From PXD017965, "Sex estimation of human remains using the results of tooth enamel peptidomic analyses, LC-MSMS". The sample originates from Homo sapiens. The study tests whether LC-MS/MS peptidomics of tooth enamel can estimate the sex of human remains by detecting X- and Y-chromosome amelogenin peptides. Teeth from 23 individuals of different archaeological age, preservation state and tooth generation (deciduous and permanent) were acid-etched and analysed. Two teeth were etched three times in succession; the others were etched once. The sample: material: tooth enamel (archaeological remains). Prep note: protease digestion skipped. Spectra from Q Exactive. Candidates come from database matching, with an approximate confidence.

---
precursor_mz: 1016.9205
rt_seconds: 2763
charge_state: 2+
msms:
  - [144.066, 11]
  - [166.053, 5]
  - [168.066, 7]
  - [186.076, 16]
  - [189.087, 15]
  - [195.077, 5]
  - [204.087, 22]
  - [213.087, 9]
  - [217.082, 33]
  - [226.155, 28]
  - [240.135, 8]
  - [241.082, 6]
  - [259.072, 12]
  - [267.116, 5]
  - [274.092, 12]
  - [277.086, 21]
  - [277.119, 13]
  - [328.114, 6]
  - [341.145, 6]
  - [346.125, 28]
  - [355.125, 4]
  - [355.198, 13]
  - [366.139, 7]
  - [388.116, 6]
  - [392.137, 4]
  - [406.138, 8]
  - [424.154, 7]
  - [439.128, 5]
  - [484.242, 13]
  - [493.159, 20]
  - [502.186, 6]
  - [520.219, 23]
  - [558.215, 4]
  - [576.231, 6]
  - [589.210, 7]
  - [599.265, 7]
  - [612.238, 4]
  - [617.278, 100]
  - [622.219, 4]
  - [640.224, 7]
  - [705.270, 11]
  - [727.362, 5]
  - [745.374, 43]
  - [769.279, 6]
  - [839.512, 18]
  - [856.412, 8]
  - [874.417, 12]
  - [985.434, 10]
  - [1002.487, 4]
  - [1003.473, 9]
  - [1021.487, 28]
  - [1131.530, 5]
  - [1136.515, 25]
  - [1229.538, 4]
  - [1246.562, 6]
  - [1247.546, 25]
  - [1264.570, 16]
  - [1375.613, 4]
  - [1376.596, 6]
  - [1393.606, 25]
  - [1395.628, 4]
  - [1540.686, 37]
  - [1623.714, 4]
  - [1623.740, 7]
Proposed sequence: SEEM(ox)FEQDFEKPKEED - 99%
PTMs: oxidation on M4 | Formula: C86H125N19O36S | Calculated monoisotopic mass: 2031.8255 Da | Error: +0.4 ppm | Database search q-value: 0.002 | Protein's organism: Homo sapiens
Fragment annotation:
189.087 → a2
217.082 → b2
226.155 → internal KP
277.086 → internal EM(ox)
277.119 → internal FE
328.114 → b3-H2O
346.125 → b3
355.198 → internal EKP
424.154 → internal EM(ox)F
484.242 → internal PKEE
493.159 → b4
520.219 → y4
576.231 → b5-CH4SO
599.265 → y5-H2O
612.238 → a5
617.278 → y5
622.219 → b5-H2O
640.224 → b5
705.270 → b6-CH4SO
727.362 → y6-H2O
745.374 → y6
769.279 → b6
856.412 → y7-H2O
874.417 → y7
1003.473 → y8-H2O
1021.487 → y8
1136.515 → y9
1246.562 → y10-H2O
1247.546 → y10-NH3
1264.570 → y10
1375.613 → y11-H2O
1376.596 → y11-NH3
1393.606 → y11
1540.686 → y12
1623.714 → b13-H2O